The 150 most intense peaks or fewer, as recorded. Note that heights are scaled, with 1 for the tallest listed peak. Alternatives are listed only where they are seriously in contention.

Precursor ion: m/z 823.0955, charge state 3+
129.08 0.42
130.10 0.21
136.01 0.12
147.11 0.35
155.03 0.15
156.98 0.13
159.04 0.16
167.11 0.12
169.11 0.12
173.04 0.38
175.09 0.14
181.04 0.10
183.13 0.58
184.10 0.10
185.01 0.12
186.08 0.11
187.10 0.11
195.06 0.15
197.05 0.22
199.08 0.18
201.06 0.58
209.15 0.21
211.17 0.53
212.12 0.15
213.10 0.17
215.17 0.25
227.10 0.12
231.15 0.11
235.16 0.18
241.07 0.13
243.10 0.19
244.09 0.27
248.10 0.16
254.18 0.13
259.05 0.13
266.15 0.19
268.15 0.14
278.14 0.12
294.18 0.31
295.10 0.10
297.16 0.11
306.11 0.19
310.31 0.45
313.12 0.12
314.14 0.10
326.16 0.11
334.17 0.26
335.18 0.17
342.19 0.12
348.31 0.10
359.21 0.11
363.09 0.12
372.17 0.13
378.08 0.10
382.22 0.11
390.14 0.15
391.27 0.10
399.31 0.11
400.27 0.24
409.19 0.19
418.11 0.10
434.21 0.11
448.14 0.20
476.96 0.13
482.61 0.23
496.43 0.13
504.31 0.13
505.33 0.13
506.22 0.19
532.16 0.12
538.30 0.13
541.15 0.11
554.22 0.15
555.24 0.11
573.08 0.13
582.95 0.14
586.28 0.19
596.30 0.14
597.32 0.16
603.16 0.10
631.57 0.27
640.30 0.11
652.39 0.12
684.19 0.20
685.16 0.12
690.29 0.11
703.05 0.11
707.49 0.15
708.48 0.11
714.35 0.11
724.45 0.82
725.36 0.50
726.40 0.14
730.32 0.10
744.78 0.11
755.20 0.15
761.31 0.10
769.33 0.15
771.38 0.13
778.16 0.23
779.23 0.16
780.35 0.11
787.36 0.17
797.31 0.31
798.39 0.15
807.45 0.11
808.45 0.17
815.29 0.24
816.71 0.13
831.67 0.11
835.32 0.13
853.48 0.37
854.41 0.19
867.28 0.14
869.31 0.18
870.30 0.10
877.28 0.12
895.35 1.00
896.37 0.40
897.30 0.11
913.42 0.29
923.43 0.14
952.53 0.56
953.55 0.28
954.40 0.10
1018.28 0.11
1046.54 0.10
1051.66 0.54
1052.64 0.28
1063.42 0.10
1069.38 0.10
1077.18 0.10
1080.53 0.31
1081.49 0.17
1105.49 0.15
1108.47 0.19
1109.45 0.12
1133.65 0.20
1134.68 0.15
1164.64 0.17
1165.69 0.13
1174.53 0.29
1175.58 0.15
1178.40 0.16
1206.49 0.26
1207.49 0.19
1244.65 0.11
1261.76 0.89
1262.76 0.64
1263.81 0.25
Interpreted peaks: 147.11 y1 +K; 400.27 y4 +PGV; 724.45 y7 +PAR; 853.48 y8 +E; 952.53 y9 +V; 1051.66 y10 +V; 1164.64 y11 +I; 1261.76 y12 +P; 631.57 y12++; 778.16 y15++ +PPV; 244.09 b2 +RS; 684.19 b6; 755.20 b7 +A; 913.42 b9 +GT; 1206.49 b12 +PPV; 652.39 b13++ +P; 382.22 y4-H2O; 227.10 b2-NH3; 313.12 b3-H3PO4; 586.28 b6-H3PO4; 714.35 b8-H3PO4; 895.35 b9-H2O; 129.08 a1 or y1-H2O; 201.06 b4-H3PO4++ or y4++; 725.36 y7 iso1; 854.41 y8 iso1; 896.37 b9-H2O iso1; 953.55 y9 iso1; 1052.64 y10 iso1; 1165.69 y11 iso1; 1207.49 b12 iso1; 1262.76 y12 iso1
Assignment: RSS(ph)SGEAGTPPVPIVVEPARPGVK (about even); alternatively RSSS(ph)GEAGTPPVPIVVEPARPGVK (less likely); alternatively RS(ph)SSGEAGTPPVPIVVEPARPGVK (less likely)
Protein match: Microtubule-associated serine/threonine-protein kinase 1 (Mast1, Q9R1L5)
Protein positions: 1424-1447
Organism: Mus musculus
Precursor neutral mass: 2466.265 Da

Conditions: Biological source: Mus musculus. The mass spectrometer was Orbitrap Fusion Lumos. Fragment masses are of low resolution, good to about 0.5 m/z.